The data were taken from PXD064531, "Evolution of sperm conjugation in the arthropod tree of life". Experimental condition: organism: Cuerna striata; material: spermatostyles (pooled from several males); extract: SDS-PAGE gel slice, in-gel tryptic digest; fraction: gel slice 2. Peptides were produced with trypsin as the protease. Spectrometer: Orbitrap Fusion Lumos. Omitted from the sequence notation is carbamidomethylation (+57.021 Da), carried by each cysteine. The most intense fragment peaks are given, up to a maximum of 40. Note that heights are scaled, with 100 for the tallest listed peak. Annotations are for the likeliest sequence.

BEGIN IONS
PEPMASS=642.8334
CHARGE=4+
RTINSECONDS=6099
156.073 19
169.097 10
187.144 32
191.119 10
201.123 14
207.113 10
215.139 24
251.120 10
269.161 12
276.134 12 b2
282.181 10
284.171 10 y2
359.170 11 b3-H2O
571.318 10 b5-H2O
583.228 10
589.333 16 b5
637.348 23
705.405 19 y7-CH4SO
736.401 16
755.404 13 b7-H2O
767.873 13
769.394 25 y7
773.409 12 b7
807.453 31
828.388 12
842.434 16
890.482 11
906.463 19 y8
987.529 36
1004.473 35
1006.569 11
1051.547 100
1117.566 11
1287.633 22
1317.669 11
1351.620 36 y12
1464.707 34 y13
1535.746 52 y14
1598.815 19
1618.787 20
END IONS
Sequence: FQTVIPSIFAIGDCIHGPM(ox)LAHK (fairly confident)
Mods: oxidation on M19
Chemical formula: C117H182N30O31S2
Bond coverage: 9 of 22
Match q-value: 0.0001
From protein: Dihydrolipoamide dehydrogenase (g.22766, A0A1B6GMW1)
Protein positions: 4-26